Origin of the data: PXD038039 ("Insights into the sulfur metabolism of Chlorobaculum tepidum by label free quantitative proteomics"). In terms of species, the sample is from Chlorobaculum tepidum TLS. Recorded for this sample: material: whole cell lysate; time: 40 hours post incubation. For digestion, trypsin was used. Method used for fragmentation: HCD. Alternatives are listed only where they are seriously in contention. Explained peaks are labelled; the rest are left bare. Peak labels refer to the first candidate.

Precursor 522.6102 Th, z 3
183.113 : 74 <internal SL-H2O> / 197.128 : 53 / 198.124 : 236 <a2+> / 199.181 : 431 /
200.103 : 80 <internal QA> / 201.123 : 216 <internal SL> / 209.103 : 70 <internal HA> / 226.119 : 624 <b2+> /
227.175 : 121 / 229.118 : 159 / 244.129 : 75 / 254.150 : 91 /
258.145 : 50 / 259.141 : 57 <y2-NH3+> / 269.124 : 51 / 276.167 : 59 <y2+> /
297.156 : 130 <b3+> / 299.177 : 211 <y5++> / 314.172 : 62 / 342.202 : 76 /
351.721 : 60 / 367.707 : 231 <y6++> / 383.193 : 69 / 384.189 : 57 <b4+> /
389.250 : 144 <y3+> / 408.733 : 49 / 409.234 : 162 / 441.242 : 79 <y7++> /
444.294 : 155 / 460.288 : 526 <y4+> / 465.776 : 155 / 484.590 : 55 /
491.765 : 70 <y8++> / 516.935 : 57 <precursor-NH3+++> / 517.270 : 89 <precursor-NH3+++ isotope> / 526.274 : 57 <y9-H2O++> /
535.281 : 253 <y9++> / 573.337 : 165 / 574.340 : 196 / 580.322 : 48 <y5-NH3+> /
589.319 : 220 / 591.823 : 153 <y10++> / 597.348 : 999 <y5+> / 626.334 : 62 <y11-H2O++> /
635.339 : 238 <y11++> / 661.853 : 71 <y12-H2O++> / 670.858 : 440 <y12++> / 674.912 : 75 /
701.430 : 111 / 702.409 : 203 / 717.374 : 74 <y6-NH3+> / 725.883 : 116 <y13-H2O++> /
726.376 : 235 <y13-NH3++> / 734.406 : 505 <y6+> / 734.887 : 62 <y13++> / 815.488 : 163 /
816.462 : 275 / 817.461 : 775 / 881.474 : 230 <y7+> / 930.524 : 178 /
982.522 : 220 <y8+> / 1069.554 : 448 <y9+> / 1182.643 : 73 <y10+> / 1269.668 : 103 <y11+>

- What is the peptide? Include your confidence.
  PQASLSTFHHALTR
Certainty: secure
Alternatives: none

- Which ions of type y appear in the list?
  y2, y3, y4, y5, y6, y7, y8, y9, y10, y11, y12 and y13.

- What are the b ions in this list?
  b2, b3 and b4.

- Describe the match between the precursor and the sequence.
  The calculated m/z is 522.6110, so the error is -1.4 ppm.